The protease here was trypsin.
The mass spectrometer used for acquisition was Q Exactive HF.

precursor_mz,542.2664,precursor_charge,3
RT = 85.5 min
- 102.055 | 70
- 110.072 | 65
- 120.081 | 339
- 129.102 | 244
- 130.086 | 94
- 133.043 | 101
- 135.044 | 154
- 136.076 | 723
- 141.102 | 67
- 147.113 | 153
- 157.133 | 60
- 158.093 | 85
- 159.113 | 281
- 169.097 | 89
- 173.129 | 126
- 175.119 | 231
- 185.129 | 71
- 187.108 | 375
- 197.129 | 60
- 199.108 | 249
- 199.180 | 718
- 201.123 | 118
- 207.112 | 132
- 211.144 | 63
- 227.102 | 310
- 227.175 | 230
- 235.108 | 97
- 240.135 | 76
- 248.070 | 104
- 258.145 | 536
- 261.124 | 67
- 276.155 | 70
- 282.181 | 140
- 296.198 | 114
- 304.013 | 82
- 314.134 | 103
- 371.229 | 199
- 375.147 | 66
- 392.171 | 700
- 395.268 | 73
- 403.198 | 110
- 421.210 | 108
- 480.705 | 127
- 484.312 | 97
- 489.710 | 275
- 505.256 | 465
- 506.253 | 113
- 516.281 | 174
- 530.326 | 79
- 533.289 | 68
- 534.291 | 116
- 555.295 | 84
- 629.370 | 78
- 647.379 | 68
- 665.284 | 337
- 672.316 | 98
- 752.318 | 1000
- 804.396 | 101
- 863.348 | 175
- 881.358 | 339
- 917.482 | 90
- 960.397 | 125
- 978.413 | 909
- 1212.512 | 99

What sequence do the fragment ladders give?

Precursor m/z 542.2664, charge 3+, neutral mass 1623.777 Da.

y series, reading in from the C-terminus, initial value water plus a proton (19.018):
y1 175.119: +156.101 = R
y3 392.171: +217.052 = a gap that fits C(+57.02) + G (order open)
y4 505.256: +113.085 = L/I
y5 665.284: +160.028 = C(+57.02)
y6 752.318: +87.034 = S
y7 881.358: +129.040 = E
y8 978.413: +97.055 = P
y10 1212.512: +234.099 = a gap that fits A + Y, or F + S, or H + P (order open)
Delta mass, final y ion to intact peptide (MH+): 412.27 = an unread stretch

b ladder, starting at 1.007 for a proton, read from the N-terminus:
b2 227.175: +226.168 = maybe L/I + L/I
b 484.312: +257.137 = a gap that fits E + K, or R + T (order open)
b 647.379: +163.067 = Y

From b 227.175, y 1212.512 and the neutral mass: 186.10 = a gap that fits S + V (order open)
From b 484.312, y 1212.512 and the neutral mass: 71.03 = A

These steps get as far as [gap 226.168][gap 186.10]AYPESC(+57.02)L[gap 217.052]R, leaving the gaps open. Leu and Ile weigh the same, so both are written L.

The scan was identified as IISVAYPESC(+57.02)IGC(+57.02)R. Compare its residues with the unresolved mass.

The gap of 226.168 is II, calculated 226.168.
The gap of 186.10 is SV, calculated 186.100.
The gap of 217.052 is GC(+57.02), calculated 217.052.
Its calculated mass is 1623.775 Da, and the precursor gives 1623.777.

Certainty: high
Peak assignments: 175.119 y1+, 392.171 y3+, 505.256 y4+, 665.284 y5+, 752.318 y6+, 881.358 y7+, 978.413 y8+, 489.710 y8++, 1212.512 y10+, 227.175 b2+, 484.312 b5+, 647.379 b6+, 158.093 y1-NH3+, 375.147 y3-NH3+, 863.348 y7-H2O+, 960.397 y8-H2O+, 480.705 y8-H2O++, 296.198 b3-H2O+, 395.268 b4-H2O+, 629.370 b6-H2O+, 199.180 a2+, 159.113 internal SV-CO, 169.097 internal SV-H2O, 173.129 internal IS-CO, 187.108 internal SV, 199.108 internal PE-CO, 201.123 internal IS, 207.112 internal AY-CO, 227.102 internal PE, 235.108 internal AY, 240.135 internal SVA-H2O, 248.070 internal SC(+57.02), 258.145 internal SVA, 261.124 internal YP, 314.134 internal PES, 371.229 internal ISVA, 421.210 internal SVAY, 102.055 Imm-E, 133.043 Imm-C(cam), 136.076 Imm-Y